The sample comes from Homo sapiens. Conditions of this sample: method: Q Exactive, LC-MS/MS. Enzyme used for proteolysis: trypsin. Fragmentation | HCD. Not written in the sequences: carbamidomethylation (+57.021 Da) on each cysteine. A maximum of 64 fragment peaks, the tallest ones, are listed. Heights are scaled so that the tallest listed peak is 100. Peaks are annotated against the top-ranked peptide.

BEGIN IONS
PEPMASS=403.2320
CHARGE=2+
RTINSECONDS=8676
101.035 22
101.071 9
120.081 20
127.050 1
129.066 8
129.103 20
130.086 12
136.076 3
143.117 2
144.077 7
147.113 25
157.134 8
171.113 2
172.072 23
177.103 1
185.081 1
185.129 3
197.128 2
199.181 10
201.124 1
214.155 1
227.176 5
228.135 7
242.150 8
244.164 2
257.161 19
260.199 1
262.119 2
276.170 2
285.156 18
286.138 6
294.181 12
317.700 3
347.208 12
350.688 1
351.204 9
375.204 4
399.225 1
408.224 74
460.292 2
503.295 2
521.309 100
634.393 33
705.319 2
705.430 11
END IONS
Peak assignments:
y1: 147.113
y2: 294.181
y3: 351.204
y4: 408.224
y5: 521.309
y6: 634.393
y6++: 317.700
y7: 705.430
b1: 101.035
b2: 172.072
b3: 285.156
y1-H2O: 129.103
y1-NH3: 130.086
y2-H2O: 276.170
a2: 144.077
a3: 257.161
int. LG-CO: 143.117
int. AI-CO: 157.134
int. LG: 171.113
int. AI: 185.129
int. IL-CO: 199.181
int. IL: 227.176
int. LGG: 228.135
int. GGF: 262.119
int. LGGF: 375.204
imm(F): 120.081
Putative IDs:
- [+43.0058]-GAILGGFK	99%
Modifications: carbamylation on the N-terminus | Mass error: +0.1 ppm | Explained intensity: 87% | Protein: Alcohol dehydrogenase 1A (ADH1A, P07327) | Position in protein: 317-324 | Organism: Homo sapiens | Precursor neutral mass: 804.449 Da | Order taken from the database: none